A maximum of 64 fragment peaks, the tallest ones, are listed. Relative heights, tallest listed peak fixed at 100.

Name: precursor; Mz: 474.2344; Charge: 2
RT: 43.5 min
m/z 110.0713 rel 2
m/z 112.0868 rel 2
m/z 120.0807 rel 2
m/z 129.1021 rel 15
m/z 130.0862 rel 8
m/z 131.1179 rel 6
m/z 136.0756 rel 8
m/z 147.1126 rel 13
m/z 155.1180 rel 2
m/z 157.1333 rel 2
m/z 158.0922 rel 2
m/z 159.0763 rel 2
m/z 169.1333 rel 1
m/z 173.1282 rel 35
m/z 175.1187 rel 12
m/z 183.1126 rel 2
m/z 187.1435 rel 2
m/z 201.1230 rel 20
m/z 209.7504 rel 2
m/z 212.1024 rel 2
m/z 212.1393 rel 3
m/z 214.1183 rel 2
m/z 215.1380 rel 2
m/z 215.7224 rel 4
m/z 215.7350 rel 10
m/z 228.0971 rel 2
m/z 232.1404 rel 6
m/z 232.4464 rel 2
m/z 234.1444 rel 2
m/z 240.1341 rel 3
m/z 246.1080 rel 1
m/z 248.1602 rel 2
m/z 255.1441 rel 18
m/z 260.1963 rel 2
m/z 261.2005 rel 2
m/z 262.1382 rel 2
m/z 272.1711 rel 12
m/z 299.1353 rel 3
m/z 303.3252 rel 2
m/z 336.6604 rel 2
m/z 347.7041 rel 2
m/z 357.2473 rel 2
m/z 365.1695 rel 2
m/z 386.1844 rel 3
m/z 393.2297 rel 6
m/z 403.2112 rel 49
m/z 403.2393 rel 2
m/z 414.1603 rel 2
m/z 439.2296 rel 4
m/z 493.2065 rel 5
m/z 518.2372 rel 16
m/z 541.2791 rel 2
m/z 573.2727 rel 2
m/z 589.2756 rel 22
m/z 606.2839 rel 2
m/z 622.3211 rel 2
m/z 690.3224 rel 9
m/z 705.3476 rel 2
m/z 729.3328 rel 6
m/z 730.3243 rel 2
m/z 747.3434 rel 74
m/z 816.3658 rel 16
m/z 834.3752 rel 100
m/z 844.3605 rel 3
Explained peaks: {"175.12": "y1+ +R", "272.17": "y2+ +P", "403.21": "y3+ +M", "518.24": "y4+ +D", "589.28": "y5+ +A", "690.32": "y6+ +T", "747.34": "y7+ +G", "834.38": "y8+ +S", "201.12": "b2+ +IS", "158.09": "y1-NH3+", "255.14": "y2-NH3+", "386.18": "y3-NH3+", "336.66": "y6-H2O++", "729.33": "y7-H2O+", "730.32": "y7-NH3+", "365.17": "y7-H2O++", "816.37": "y8-H2O+", "183.11": "b2-H2O+", "240.13": "b3-H2O+", "173.13": "a2+", "159.08": "internal-GT", "228.10": "internal-SGT-H2O", "246.11": "internal-SGT", "112.09": "imm. R-NH3"}
Possible identities:
  ISGTADMPR (confidence 0.99)
Modifications: none
Calculated mass: 946.4542 Da
Precursor mass error: +0.0 ppm
Explained intensity: 74%
Backbone bonds with an ion: 8 of 8
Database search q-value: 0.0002
From protein: Large ribosomal subunit protein uL18 (rplR, B9L6L7)
Protein positions: 25-33

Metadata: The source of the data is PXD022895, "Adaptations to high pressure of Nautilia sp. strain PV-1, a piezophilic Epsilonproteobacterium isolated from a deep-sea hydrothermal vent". Sample origin: Nautilia sp. PV-1. The study examines how hydrostatic pressure affects protein expression in a piezophilic, thermophilic, chemolithoautotrophic deep-sea vent bacterium. Cells were grown in a high-pressure continuous culture at high pressure (20 MPa) and low pressure, and in low-pressure batch culture, and compared by label-free spectral-counting proteomics with two biological and two technical replicates. The sample: strain: PV-1; material: cells; genome: NZ_CP026530. Digest: trypsin. These spectra were measured on Q Exactive HF.